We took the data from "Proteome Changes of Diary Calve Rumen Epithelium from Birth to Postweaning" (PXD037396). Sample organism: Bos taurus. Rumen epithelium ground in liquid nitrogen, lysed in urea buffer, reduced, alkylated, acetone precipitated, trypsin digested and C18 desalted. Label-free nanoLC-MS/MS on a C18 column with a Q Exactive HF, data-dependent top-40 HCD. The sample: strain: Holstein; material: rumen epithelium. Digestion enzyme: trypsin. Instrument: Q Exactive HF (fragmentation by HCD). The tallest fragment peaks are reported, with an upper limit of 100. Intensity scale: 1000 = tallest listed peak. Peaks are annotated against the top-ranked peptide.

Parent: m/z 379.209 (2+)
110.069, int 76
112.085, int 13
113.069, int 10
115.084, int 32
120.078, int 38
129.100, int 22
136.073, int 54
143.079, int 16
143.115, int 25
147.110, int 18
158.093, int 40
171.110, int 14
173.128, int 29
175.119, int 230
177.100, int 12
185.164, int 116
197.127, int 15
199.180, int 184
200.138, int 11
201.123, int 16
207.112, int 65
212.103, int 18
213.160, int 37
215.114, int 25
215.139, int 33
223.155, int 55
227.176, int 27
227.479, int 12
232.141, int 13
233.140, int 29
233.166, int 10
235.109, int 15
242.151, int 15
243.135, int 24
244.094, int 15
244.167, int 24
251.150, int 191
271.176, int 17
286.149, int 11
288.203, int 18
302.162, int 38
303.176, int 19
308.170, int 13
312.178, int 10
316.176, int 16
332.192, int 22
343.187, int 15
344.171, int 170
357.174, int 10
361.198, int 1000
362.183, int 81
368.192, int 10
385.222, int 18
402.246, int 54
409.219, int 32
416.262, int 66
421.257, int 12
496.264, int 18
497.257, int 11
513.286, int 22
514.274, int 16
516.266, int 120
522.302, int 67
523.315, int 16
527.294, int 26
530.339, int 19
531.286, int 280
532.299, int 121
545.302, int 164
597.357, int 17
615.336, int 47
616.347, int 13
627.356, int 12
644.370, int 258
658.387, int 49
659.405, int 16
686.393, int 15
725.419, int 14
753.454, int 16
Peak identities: no assignments
Top candidate: no peptide assigned